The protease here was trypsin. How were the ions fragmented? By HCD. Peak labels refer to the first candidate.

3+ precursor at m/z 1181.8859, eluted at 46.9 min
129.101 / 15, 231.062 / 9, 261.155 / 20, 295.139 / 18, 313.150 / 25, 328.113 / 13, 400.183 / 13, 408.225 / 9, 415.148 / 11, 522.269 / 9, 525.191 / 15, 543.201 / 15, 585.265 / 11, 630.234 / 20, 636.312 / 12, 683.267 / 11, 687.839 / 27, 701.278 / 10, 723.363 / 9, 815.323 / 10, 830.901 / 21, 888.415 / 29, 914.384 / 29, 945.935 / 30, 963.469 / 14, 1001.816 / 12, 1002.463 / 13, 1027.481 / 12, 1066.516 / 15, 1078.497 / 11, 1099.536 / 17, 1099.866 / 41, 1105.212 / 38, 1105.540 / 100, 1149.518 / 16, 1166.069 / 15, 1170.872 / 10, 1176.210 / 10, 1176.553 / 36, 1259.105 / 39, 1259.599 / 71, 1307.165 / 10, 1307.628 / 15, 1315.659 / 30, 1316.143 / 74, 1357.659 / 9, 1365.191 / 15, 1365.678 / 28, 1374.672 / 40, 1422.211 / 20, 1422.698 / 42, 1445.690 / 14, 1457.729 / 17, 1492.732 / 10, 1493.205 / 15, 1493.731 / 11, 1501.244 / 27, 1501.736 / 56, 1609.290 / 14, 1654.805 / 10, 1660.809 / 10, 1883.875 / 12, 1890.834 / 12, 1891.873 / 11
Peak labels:
- 129.101: y(1)-H2O
- 231.062: b(2)
- 261.155: y(2)
- 295.139: internal PSQ-H2O
- 313.150: internal PSQ
- 328.113: b(3)
- 400.183: internal PSQS
- 408.225: y(3)
- 415.148: b(4)
- 522.269: y(4)
- 525.191: b(5)-H2O
- 543.201: b(5)
- 585.265: internal PSQSAN
- 630.234: b(6)
- 636.312: y(5)
- 683.267: b(7)-H2O
- 687.839: y(12)++
- 701.278: b(7)
- 723.363: y(13)++
- 815.323: b(8)
- 830.901: y(15)++
- 888.415: y(16)++
- 914.384: b(9)
- 945.935: y(17)++
- 963.469: y(8)
- 1002.463: y(18)++
- 1027.481: b(10)
- 1066.516: y(19)++
- 1078.497: y(9)
- 1105.212: y(31)+++
- 1105.540: y(31)+++ 13C
- 1149.518: y(10)
- 1166.069: y(21)++
- 1176.210: p-NH3+++
- 1176.553: p-NH3+++ 13C
- 1259.105: y(23)++
- 1259.599: y(11)-H2O
- 1315.659: y(24)++
- 1357.659: y(12)-NH3
- 1365.191: y(25)++
- 1374.672: y(12)
- 1422.211: y(26)++
- 1445.690: y(13)
- 1457.729: y(27)++
- 1492.732: y(28)-NH3++
- 1501.244: y(28)++
- 1501.736: y(28)++ 13C
- 1660.809: y(15)
- 1883.875: b(18)
- 1890.834: y(17)
Likeliest peptide: DDPSQSANVLGEAQKLN[Deamidated]DSQAPKADAQQNNFNK (98%)
Elemental formula: C146H231N45O58
Mass error: -4.3 ppm
Bonds covered: 24 of 32
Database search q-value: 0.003
Stretches of unproven order: G11-E12, A13-Q14, S19-Q20, P22-K23, A26-Q28, N32-K33